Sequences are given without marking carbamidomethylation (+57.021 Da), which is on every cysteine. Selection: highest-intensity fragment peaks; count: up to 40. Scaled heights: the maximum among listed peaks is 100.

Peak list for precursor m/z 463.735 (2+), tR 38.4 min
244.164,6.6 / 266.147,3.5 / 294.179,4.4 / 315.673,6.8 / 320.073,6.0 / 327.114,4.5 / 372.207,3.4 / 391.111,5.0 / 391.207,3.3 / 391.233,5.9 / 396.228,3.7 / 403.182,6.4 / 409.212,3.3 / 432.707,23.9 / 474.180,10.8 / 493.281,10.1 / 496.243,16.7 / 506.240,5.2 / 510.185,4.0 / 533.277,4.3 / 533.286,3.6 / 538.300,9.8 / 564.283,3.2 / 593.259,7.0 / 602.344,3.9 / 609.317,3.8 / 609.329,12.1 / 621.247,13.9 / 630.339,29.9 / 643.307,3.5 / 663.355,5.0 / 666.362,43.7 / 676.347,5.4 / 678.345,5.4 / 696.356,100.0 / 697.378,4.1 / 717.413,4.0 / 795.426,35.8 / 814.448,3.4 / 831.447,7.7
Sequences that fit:
1) MVSLSDFK - 0.99
PTMs: none
Elemental formula: C41H67N9O13S
Calculated monoisotopic mass: 925.4579 Da
Explained intensity: 42%
Bonds covered: 6 of 7
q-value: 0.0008
Measured neutral mass: 925.455 Da
Order not shown by the fragments: F7-K8
Assigned peaks: {"294.18": "y2", "403.18": "int(SLSD)", "409.21": "y3", "496.24": "y4", "609.33": "y5", "678.35": "y6-H2O", "696.36": "y6", "795.43": "y7"}

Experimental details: This sample is of Chryseobacterium nematophagum origin. The sample: material: culture supernatant (secreted proteins); genotype: wild type; time: overnight culture; extract: TCA precipitation. Proteins were cut into peptides with trypsin. Instrument for these spectra: timsTOF HT.